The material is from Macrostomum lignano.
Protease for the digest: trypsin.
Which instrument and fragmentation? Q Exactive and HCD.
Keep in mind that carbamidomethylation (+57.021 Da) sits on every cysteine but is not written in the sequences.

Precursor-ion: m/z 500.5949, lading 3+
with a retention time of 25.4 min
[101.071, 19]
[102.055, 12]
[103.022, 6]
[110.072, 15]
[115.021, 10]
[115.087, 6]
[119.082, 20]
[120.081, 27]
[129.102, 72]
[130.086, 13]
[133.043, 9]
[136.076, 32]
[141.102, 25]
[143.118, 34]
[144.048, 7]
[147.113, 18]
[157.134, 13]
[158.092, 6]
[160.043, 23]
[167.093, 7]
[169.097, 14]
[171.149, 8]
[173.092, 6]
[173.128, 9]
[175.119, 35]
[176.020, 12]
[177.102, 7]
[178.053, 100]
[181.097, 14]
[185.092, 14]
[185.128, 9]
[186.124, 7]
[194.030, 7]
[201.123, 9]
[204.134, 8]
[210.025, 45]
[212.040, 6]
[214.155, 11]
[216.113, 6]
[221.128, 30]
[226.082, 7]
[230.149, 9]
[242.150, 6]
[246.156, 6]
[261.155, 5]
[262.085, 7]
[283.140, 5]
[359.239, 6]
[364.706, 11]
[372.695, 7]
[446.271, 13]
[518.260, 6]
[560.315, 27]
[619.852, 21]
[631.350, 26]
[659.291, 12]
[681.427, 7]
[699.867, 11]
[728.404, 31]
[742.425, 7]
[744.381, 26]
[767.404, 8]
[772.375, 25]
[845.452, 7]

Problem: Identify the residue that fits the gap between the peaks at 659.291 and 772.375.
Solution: The residue matching the gap of 113.084 is leucine or isoleucine (L/I), residue mass 113.084.

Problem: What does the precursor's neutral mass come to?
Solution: A neutral mass of 1498.763 Da follows from (m/z − 1.00728) × 3.

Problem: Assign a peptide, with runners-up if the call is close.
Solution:
1. TCGRPSLPANSIAR [confident, 99%]

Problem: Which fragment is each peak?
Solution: y1 175.119; y7 728.404; y5 560.315; a7 744.381; y6 631.350; b7 772.375; y12^2+ 619.852; y4 446.271; b6 659.291; y7^2+ 364.706; y13^2+ 699.867; imm C(cam) 133.043; b2 262.085; y3 359.239; y1-NH3 158.092; y2 246.156; internal PAN 283.140